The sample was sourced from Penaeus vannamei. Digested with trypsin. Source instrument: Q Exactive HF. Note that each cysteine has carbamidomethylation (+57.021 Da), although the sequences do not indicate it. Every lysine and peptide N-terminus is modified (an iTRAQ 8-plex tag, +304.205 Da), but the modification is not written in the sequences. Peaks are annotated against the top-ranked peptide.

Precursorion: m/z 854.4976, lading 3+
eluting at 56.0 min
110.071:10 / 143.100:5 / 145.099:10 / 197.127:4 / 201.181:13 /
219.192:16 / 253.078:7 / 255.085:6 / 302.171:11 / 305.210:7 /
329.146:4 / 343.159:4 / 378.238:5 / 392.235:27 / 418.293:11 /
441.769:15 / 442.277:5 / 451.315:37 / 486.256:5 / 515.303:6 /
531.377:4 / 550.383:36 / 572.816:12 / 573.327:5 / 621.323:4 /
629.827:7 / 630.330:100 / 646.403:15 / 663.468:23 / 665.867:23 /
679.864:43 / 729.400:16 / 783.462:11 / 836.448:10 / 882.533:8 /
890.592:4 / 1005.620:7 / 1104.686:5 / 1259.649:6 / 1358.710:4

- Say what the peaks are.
  451.315: y1 +K | 550.383: y2 +V | 663.468: y3 +I | 890.592: y5 +NL | 1005.620: y6 +D | 1104.686: y7 +V | 418.293: b1 +I | 531.377: b2 +L | 646.403: b3 +D | 783.462: b4 +H | 392.235: b4 2+ | 882.533: b5 +V | 441.769: b5 2+ | 515.303: b6 2+ +F | 572.816: b7 2+ +D | 1259.649: b8 +D | 630.330: b8 2+ | 1358.710: b9 +V | 679.864: b9 2+ | 729.400: b10 2+ +V | 836.448: b12 2+ +VD | 621.323: b8-H2O 2+ | 329.146: int. VDN | 343.159: int. DNL | 110.071: imm. H | 305.210: whole tag

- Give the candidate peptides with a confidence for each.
  ILDHVFDDVVVDNLIVK
P(correct): 0.99